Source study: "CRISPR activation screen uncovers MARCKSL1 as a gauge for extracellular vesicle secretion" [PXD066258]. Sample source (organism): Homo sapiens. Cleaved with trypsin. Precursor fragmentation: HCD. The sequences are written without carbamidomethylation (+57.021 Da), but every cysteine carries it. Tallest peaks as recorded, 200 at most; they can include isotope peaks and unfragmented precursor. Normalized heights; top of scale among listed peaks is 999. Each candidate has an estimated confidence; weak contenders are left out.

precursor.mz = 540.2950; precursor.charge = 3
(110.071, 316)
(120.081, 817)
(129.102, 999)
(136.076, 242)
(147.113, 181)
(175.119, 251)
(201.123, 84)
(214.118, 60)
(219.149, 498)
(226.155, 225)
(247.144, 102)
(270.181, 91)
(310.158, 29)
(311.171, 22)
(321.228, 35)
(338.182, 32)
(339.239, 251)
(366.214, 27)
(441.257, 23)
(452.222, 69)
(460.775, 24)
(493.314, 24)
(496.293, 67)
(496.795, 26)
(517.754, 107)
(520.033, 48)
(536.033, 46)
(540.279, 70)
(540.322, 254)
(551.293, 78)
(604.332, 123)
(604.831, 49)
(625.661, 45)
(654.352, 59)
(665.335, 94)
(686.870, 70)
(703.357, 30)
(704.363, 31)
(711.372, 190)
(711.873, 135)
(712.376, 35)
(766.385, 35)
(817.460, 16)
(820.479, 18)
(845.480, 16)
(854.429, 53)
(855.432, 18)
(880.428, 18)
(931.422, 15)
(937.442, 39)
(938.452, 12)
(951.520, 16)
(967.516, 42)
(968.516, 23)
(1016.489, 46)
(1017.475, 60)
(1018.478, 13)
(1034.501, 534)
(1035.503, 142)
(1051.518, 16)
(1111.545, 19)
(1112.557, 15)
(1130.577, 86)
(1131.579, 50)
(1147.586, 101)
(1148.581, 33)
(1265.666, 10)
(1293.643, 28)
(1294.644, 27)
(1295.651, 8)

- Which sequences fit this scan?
  FVPKLPGNTNVNYR
Confidence: 0.99

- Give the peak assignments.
  imm(F) (120.081), imm(Y) (136.076), y1 (175.119), int NV (214.118), a2 (219.149), int PK (226.155), b2 (247.144), y2 (338.182), int PKL (339.239), y3 (452.222), int PKLPG (493.314), y9^2+ (517.754), y4 (551.293), y5 (665.335), y12^2+ (686.870), y6 (766.385), y7 (880.428), y8 (937.442), y8 13C (938.452), y9-H2O (1016.489), y9-NH3 (1017.475), y9-NH3 13C (1018.478), y9 (1034.501), y9 13C (1035.503), y10 (1147.586), y10 13C (1148.581)